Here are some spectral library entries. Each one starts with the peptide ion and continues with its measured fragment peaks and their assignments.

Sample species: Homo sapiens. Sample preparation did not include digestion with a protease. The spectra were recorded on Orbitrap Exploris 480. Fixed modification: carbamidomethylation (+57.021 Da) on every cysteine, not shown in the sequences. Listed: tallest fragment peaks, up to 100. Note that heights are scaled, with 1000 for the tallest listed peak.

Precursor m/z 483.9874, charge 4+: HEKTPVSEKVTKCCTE
(102.055 | 373) "imm. E"
(110.072 | 682) "imm. H"
(129.103 | 1000)
(130.050 | 292) "y1-H2O+"
(133.043 | 136) "imm. C(cam)"
(148.061 | 760) "y1+"
(154.087 | 78)
(169.134 | 244) "PV-CO internal"
(172.097 | 78)
(197.129 | 178) "PV internal"
(217.612 | 214)
(234.633 | 223)
(239.115 | 77) "a2+"
(239.624 | 151) "b4-H2O++"
(240.137 | 134)
(248.630 | 289) "b4++"
(249.107 | 170) "y2+"
(267.110 | 419) "b2+"
(275.143 | 74)
(283.160 | 102)
(288.152 | 136) "b5-H2O++"
(297.157 | 271) "b5++"
(332.694 | 546)
(337.686 | 102) "b6-H2O++"
(340.182 | 79)
(346.691 | 287) "b6++"
(369.879 | 82)
(370.211 | 90)
(395.206 | 433) "b3+"
(396.204 | 96)
(407.219 | 118)
(412.564 | 78)
(419.968 | 93)
(420.216 | 224)
(421.887 | 87)
(424.969 | 82)
(429.466 | 143)
(435.721 | 92)
(435.972 | 127)
(436.222 | 101)
(440.224 | 255)
(440.474 | 358)
(440.725 | 273)
(442.969 | 99)
(443.222 | 106)
(444.244 | 88) "VSEK internal"
(447.724 | 77)
(452.229 | 170)
(452.476 | 159)
(456.730 | 112)
(456.983 | 156)
(460.230 | 159)
(468.234 | 86)
(468.476 | 116)
(468.728 | 87)
(472.483 | 79)
(472.977 | 234)
(473.230 | 169)
(473.892 | 76)
(475.000 | 83)
(475.237 | 106)
(475.487 | 96)
(478.242 | 178) "b4-H2O+"
(478.586 | 151)
(479.018 | 146)
(479.268 | 372)
(479.482 | 563) "precursor-H2O++++"
(479.731 | 575) "precursor-NH3++++"
(479.897 | 295) "y12+++"
(496.254 | 233) "b4+"
(497.250 | 74)
(513.249 | 86) "y8++"
(514.940 | 95)
(518.775 | 228) "b9++"
(537.282 | 87)
(543.315 | 78)
(546.290 | 86)
(548.286 | 102)
(559.625 | 121)
(562.282 | 94) "b14+++"
(562.618 | 107) "b14+++ isotope"
(568.307 | 132) "b10++"
(581.292 | 96)
(586.631 | 92)
(586.965 | 127)
(587.308 | 102)
(590.301 | 97)
(595.303 | 93)
(595.962 | 136) "b15+++"
(596.294 | 194) "b15+++ isotope"
(602.294 | 137)
(621.280 | 638) "y10++"
(622.274 | 175)
(631.818 | 89)
(670.814 | 232) "y11++"
(697.264 | 113) "y5+"
(719.340 | 363) "y12++"
(719.840 | 392) "y12++ isotope"
(798.311 | 330) "y6+"
(897.385 | 108) "y7+"
Conf.: very strong, 99%

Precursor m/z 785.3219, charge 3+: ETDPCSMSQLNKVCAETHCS
(101.060 | 44)
(102.055 | 104) "a1+"
(109.029 | 42)
(110.072 | 113) "imm. H"
(111.045 | 66)
(113.060 | 197)
(115.087 | 89)
(126.055 | 33)
(127.039 | 111)
(129.103 | 155)
(133.044 | 76) "imm. C(cam)"
(136.077 | 34)
(140.071 | 67)
(143.071 | 476)
(145.050 | 53)
(155.071 | 81)
(158.081 | 42)
(167.072 | 75)
(178.054 | 342)
(185.082 | 208)
(185.097 | 71)
(195.077 | 338)
(203.094 | 132)
(204.086 | 66)
(210.026 | 91)
(213.088 | 151) "b2-H2O+"
(221.104 | 36)
(226.119 | 48)
(230.098 | 57) "PC-CO internal"
(231.099 | 104) "b2+"
(258.091 | 144) "PC internal"
(266.082 | 130) "y2+"
(279.144 | 33)
(282.108 | 33)
(310.105 | 90)
(328.115 | 137) "b3-H2O+"
(345.124 | 50) "PCS internal"
(346.126 | 79) "b3+"
(403.140 | 118) "y3+"
(425.169 | 57) "b4-H2O+"
(432.655 | 37) "y7++"
(440.073 | 44)
(442.197 | 98)
(498.117 | 77)
(504.188 | 130) "y4+"
(546.238 | 81) "y9++"
(556.161 | 37)
(563.207 | 55)
(573.276 | 57)
(581.218 | 51)
(585.207 | 36) "b5-H2O+"
(603.256 | 106) "y10++"
(625.934 | 34)
(633.229 | 68) "y5+"
(635.269 | 53)
(654.218 | 47)
(659.800 | 86) "y11++"
(660.173 | 55)
(664.282 | 57)
(664.612 | 91)
(670.286 | 1000) "y17+++"
(672.224 | 36) "b6-H2O+"
(691.252 | 50) "PCSMSQ internal"
(704.265 | 123) "y6+"
(708.630 | 124) "y18+++"
(714.829 | 37) "y12-H2O++"
(715.324 | 48) "y12-NH3++"
(718.211 | 63)
(723.827 | 67) "y12++"
(758.825 | 35) "y13-NH3++"
(767.352 | 387) "y13++"
(776.405 | 35)
(804.363 | 41)
(823.870 | 36) "y14-H2O++"
(824.360 | 51) "y14-NH3++"
(832.867 | 207) "y14++"
(835.463 | 47)
(864.298 | 343) "y7+"
(867.377 | 32) "y15-H2O++"
(867.878 | 45) "y15-NH3++"
(868.357 | 33)
(872.393 | 63)
(876.383 | 467) "y15++"
(880.248 | 33)
(918.381 | 32)
(938.293 | 35)
(947.887 | 35) "y16-NH3++"
(952.411 | 35)
(956.399 | 258) "y16++"
(963.369 | 163) "y8+"
(995.927 | 52) "y17-H2O++"
(996.411 | 96) "y17-NH3++"
(1004.925 | 927) "y17++"
(1046.479 | 35)
(1053.933 | 37) "y18-NH3++"
(1062.442 | 310) "y18++"
(1091.458 | 50) "y9+"
(1145.550 | 32)
(1205.507 | 78) "y10+"
(1318.592 | 38) "y11+"
Conf.: very strong, 99%

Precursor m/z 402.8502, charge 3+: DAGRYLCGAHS
(102.055 | 32)
(106.050 | 26) "y1+"
(110.072 | 657) "imm. H"
(111.117 | 274)
(114.055 | 32)
(116.017 | 32)
(120.081 | 45)
(129.019 | 24)
(129.103 | 151)
(133.043 | 146) "imm. C(cam)"
(136.076 | 121) "imm. Y"
(141.066 | 121)
(142.051 | 24)
(146.082 | 39)
(147.114 | 21)
(156.077 | 30)
(157.014 | 43)
(159.077 | 1000) "a2+"
(178.054 | 63)
(185.081 | 77)
(187.072 | 225) "b2+"
(192.015 | 27)
(197.104 | 40)
(199.171 | 38)
(201.125 | 28)
(202.108 | 28)
(209.105 | 24) "AH internal"
(210.026 | 657)
(217.036 | 21)
(219.081 | 53)
(225.099 | 89) "y2-H2O+"
(227.140 | 29)
(229.614 | 23)
(237.093 | 42)
(243.109 | 261) "y2+"
(247.077 | 89)
(248.115 | 25)
(257.590 | 22)
(259.156 | 40)
(265.088 | 32)
(266.103 | 45) "y5++"
(266.130 | 34)
(267.163 | 119)
(268.136 | 49)
(307.160 | 34)
(314.146 | 51) "y3+"
(315.672 | 85)
(324.678 | 184)
(329.191 | 50)
(353.159 | 38) "y4-H2O+"
(357.187 | 28)
(364.503 | 25)
(367.837 | 36)
(371.169 | 205) "y4+"
(371.225 | 21)
(385.102 | 45)
(391.172 | 70)
(394.223 | 55)
(398.162 | 38)
(400.195 | 47) "b4+"
(420.991 | 32)
(426.158 | 59) "CGAH internal"
(444.221 | 180)
(458.218 | 120)
(462.282 | 45)
(465.231 | 28)
(467.223 | 67)
(479.739 | 24)
(480.247 | 23)
(482.232 | 35) "y8++"
(486.213 | 36)
(489.752 | 90)
(490.279 | 24) "GRYL internal"
(493.731 | 37)
(501.733 | 224) "y9-H2O++"
(510.739 | 991) "y9++"
(511.338 | 22)
(513.189 | 48) "y5-H2O+"
(514.177 | 50)
(517.249 | 21)
(528.223 | 44)
(531.200 | 292) "y5+"
(535.265 | 39) "a5+"
(537.254 | 32) "y10-H2O++"
(545.252 | 50) "b5-H2O+"
(546.255 | 176) "y10++"
(547.268 | 42)
(554.274 | 32)
(561.315 | 36)
(563.259 | 116) "b5+"
(644.286 | 25) "y6+"
(648.347 | 34) "a6+"
(650.308 | 29)
(676.341 | 74) "b6+"
(707.333 | 46)
(750.374 | 153)
(778.369 | 359)
(807.358 | 27)
(821.423 | 22)
(849.401 | 70)
Conf.: very strong, 99%